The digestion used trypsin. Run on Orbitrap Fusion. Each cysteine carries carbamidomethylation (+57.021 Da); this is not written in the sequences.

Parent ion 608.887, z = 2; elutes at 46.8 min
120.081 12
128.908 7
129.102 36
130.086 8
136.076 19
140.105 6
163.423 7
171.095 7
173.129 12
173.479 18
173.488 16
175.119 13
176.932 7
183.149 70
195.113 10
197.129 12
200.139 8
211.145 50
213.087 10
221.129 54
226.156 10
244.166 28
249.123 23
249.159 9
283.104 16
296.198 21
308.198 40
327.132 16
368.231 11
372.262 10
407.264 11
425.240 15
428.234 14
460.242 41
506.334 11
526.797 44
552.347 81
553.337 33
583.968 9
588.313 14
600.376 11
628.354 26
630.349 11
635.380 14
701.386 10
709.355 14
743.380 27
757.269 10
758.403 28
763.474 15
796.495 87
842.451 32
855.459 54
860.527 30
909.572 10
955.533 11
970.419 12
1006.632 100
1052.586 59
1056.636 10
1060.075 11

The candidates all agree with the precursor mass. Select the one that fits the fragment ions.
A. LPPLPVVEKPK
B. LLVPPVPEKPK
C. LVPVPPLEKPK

Pick A, LPPLPVVEKPK. Matched b and y ions per candidate: 9 for A, 3 for B and 4 for C.

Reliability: 0.99
Explained peaks: y1-H2O (129.102) | y1-NH3 (130.086) | a2 (183.149) | b2 (211.145) | y2-H2O (226.156) | y2 (244.166) | int PVV (296.198) | b3 (308.198) | y3 (372.262) | int PLPV (407.264) | int PVVE (425.240) | int PLPVV (506.334) | y10++ (552.347) | int PVVEK (553.337) | y5 (600.376) | int PLPVVE (635.380) | y7 (796.495) | y8 (909.572) | y9 (1006.632)